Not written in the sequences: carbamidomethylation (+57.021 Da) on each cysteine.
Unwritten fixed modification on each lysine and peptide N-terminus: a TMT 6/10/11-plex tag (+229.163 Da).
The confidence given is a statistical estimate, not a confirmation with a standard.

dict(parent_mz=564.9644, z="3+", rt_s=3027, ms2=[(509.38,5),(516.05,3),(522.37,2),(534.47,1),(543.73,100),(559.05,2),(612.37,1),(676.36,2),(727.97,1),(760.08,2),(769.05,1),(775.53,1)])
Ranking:
  LM(ox)ADVVEEETRR	90%
Formula: C67[13C]4H122N19[15N]O25S
Backbone bonds with an ion: 2 of 11
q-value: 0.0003
Protein: mRNA-decapping enzyme 1A (DCP1A, Q9NPI6)
Measured neutral mass: 1691.871 Da
Stretches of unproven order: L1-D4, V5-R11
Explained peaks: 509.38 y8^2; 676.36 b4; 760.08 b11^2

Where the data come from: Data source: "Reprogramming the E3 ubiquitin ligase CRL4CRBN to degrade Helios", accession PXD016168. Derived from Homo sapiens. Conditions of this sample: run type: fraction series; strain: Jurkat; material: cells; health: T-cell acute lymphoblastic leukemia cell line; time: 4 hours; tmt channels: vehicle (DMSO) x3, ALV1 1 µM, ALV2 1 µM; fraction: 13. Proteins were digested with trypsin. Recorded with CID fragmentation (instrument: Orbitrap Fusion Lumos). Low-resolution MS/MS; allow 0.5 m/z on fragment masses.